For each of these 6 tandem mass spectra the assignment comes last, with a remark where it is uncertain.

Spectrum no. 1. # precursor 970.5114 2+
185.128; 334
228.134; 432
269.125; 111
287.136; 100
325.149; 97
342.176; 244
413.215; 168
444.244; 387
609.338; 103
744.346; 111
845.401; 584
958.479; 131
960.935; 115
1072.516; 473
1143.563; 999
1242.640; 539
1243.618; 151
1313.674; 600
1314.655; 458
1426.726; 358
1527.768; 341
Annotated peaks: 185.13 y1 +R(+10.01) | 444.24 y4 +SAT | 744.35 y7 +NAD | 845.40 y8 +T | 958.48 y9 +I | 1072.52 y10 +N | 1143.56 y11 +A | 1242.64 y12 +V | 1313.67 y13 +A | 1426.73 y14 +L | 228.13 b2 +VQ | 342.18 b3 +N | 413.22 b4 +A | 325.15 b3-17 | 609.34 b6-18 | 269.13 internal-NAT-18 | 287.14 internal-NAT
Proposed peptides:
* VQNATLAVANITNADSATR(+10.01): near certain
Precursor error: +4.3 ppm; Explained intensity: 84%; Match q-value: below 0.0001; Residues whose order the peaks leave open: V1-Q2, N13-D15, S16-T18

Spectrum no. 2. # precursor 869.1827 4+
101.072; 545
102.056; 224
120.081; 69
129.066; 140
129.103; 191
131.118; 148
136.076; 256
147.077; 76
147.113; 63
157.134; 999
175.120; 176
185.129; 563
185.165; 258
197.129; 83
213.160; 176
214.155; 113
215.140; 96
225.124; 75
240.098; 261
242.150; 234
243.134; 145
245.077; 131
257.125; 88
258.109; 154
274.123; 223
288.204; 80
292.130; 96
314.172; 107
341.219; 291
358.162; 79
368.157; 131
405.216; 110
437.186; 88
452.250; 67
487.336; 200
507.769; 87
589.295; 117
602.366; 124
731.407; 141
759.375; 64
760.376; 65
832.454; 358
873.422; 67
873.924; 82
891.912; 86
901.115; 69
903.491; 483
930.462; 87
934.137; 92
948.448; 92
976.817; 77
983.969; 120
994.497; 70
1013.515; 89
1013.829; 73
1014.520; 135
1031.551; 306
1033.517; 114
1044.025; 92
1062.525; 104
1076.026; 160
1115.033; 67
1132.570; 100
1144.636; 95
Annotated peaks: 175.12 y1 +R | 288.20 y2 +L | 487.34 y4 +AK | 602.37 y5 +D | 731.41 y6 +E | 832.45 y7 +T | 903.49 y8 +A | 452.25 y8^2+ | 1031.55 y9 +Q | 1144.64 y10 +L | 759.38 y13^2+ +EDE | 185.13 b2 +AL | 314.17 b3 +E | 1014.52 y9-17 | 507.77 y9-17^2+ | 157.13 a2 | 358.16 internal-VEE | 101.07 Q immonium | 102.06 E immonium
Proposed peptides:
* ALEQQVEEMK(+57.02)TQLEELEDELQATEDAKLR: long shot
* ALEQQVEEMKTQLE(+57.02)ELEDELQATEDAKLR: long shot
* ALEQQVEEMKTQLEE(+57.02)LEDELQATEDAKLR: long shot
* ALEQQVE(+57.02)EMKTQLEELEDELQATEDAKLR: long shot

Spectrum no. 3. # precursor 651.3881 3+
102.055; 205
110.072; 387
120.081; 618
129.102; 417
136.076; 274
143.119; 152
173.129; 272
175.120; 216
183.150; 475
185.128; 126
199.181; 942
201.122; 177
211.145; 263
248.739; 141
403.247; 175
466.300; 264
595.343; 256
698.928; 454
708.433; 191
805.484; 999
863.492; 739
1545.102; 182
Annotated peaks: 185.13 y1 +R(+10.01) | 466.30 y4 +API | 595.34 y5 +E | 708.43 y6 +I | 805.48 y7 +P | 403.25 y7^2+ | 698.93 y12^2+ | 863.49 y15^2+ +DVD | 199.18 a2 | 183.15 internal-LP-28 | 211.15 internal-LP | 102.06 E immonium
Proposed peptides:
* LLDVDNR(+10.01)VVLPIEAPIR(+10.01): very likely
Precursor error: +2.8 ppm; Explained intensity: 64%; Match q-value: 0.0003; Residues whose order the peaks leave open: D3-D5, N6-L10, A14-I16

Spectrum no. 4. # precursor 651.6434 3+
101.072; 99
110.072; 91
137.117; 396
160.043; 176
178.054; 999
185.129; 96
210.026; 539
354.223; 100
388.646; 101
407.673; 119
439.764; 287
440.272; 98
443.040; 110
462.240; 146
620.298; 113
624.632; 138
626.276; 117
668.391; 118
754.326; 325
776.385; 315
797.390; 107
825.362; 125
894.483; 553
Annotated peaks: 354.22 y3 +AQK(+8.01) | 668.39 y6 +NTV | 894.48 y8 +PE | 626.28 b5 | 754.33 b6 +Q | 825.36 b7 +A | 137.12 y1-18 | 101.07 Q immonium
Proposed peptides:
* ER(+10.01)NTDQASM(+15.99)PENTVAQK(+8.01): very likely
Precursor error: +3.0 ppm; Explained intensity: 35%; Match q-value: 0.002; Residues whose order the peaks leave open: E1-D5, S8-M9, P10-E11, N12-V14, A15-K17

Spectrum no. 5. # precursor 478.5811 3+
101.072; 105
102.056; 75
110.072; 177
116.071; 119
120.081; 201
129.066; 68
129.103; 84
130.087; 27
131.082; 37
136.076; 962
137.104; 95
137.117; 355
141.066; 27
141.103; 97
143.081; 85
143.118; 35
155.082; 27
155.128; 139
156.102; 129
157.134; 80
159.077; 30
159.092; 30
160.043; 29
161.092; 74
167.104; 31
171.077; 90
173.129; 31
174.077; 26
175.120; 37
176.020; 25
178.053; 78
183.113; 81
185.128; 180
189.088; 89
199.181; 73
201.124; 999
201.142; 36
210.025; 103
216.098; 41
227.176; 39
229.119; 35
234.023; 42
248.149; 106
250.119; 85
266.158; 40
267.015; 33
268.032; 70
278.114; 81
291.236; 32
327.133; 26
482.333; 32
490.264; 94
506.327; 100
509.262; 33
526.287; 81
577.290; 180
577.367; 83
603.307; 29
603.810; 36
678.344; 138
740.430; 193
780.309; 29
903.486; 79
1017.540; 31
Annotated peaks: 155.13 y1 +K(+8.01) | 291.24 y2 +K(+8.01) | 506.33 y4 +SQ | 577.37 y5 +A | 740.43 y6 +Y | 903.49 y7 +Y | 1017.54 y8 +N | 509.26 y8^2+ | 603.31 y10^2+ +ST | 229.12 b2 +DI | 137.12 y1-18 | 201.12 a2 | 131.08 internal-AS-28 | 141.07 internal-AS-18 | 159.08 internal-AS | 161.09 internal-ST-28 | 171.08 internal-ST-18 | 189.09 internal-ST | 216.10 internal-TN | 250.12 internal-NY-28 | 278.11 internal-NY | 327.13 internal-YY | 101.07 Q immonium | 136.08 Y immonium | 603.81 y10^2+ isotope
Proposed peptides:
* DISTNYYASQK(+8.01)K(+8.01): very likely
Precursor error: +3.2 ppm; Explained intensity: 56%; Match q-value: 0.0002; Residues whose order the peaks leave open: D1-I2, S3-T4, S9-Q10

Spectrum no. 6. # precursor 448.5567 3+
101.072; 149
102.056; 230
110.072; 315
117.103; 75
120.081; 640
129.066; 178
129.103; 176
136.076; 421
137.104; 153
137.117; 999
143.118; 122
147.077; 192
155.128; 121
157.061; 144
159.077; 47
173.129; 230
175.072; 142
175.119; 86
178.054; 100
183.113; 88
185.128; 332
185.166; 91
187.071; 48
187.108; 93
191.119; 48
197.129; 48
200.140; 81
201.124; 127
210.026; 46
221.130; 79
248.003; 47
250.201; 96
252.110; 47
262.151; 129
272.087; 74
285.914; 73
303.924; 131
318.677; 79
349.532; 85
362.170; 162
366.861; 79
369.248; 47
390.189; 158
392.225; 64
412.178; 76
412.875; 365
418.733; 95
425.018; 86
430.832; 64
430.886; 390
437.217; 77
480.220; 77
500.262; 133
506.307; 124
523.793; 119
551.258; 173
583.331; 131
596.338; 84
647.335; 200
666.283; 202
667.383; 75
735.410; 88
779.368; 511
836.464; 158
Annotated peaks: 185.13 y1 +R(+10.01) | 369.25 y3 +AL | 506.31 y4 +H | 735.41 y6 +TQ | 836.46 y7 +T | 418.73 y7^2+ | 175.07 b2 +SS | 157.06 b2-18 | 272.09 b3-18 | 147.08 a2 | 101.07 Q immonium | 110.07 H immonium | 120.08 F immonium
Proposed peptides:
* SSDAFTTQHALR(+10.01): toss-up

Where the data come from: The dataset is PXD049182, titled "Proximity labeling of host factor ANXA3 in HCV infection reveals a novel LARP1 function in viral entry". The study looks for host proteins near annexin A3 (ANXA3) in hepatitis C virus-infected hepatoma cells, using BioID2 proximity labeling with SILAC quantification. ANXA3-BioID2 or BioID2-only cells, HCV-infected or uninfected, were biotin-labeled. The proteins were cleaved with trypsin. MS2 spectra: HCD, acquired on Q Exactive.